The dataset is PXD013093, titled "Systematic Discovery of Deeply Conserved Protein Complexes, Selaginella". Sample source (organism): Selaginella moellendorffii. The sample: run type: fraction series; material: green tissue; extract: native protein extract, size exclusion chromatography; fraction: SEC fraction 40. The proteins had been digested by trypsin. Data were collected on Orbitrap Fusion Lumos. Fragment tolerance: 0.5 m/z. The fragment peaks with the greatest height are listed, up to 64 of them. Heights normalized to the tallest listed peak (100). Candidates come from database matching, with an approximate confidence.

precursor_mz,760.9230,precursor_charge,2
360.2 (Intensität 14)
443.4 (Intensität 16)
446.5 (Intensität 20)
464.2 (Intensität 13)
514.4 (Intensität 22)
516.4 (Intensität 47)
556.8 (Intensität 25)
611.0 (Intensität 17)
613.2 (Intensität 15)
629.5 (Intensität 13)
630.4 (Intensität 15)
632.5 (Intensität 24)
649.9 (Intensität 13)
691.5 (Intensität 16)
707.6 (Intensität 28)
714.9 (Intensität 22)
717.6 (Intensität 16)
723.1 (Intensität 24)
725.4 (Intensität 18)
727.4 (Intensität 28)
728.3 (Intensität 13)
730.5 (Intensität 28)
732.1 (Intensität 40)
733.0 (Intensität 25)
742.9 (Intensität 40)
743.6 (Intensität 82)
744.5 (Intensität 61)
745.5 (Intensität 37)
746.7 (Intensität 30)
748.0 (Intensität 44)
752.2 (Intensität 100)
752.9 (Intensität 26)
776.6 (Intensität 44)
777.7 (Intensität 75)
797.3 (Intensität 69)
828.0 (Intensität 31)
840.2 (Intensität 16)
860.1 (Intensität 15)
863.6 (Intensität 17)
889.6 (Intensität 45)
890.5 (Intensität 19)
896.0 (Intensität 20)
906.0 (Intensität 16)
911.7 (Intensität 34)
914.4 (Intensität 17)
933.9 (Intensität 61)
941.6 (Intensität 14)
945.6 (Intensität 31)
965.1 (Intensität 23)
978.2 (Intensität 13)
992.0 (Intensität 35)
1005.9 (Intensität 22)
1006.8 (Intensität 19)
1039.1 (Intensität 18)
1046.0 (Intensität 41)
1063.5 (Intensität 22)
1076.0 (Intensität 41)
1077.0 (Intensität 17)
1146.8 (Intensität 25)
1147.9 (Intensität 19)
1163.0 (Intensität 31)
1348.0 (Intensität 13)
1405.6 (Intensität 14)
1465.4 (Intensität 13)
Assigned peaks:
y3 +ANR: 360.2
y5 +GV: 516.4
y6 +L: 629.5
y7 +F: 776.6
y8 +L: 889.6
y10 +AW: 1146.8
y11(2+) +L: 630.4
b6: 632.5
precursor-18(2+): 752.2
y8+i: 890.5
y10+i: 1147.9
Putative IDs: {"FGGLAWLFLGVANR": "near certain"}
Elemental formula: C74H109N19O16 | Bond coverage: 7 of 13 | Neutral mass: 1519.831 Da | Residues whose order the peaks leave open: F1-G3, A5-W6, G10-V11, A12-R14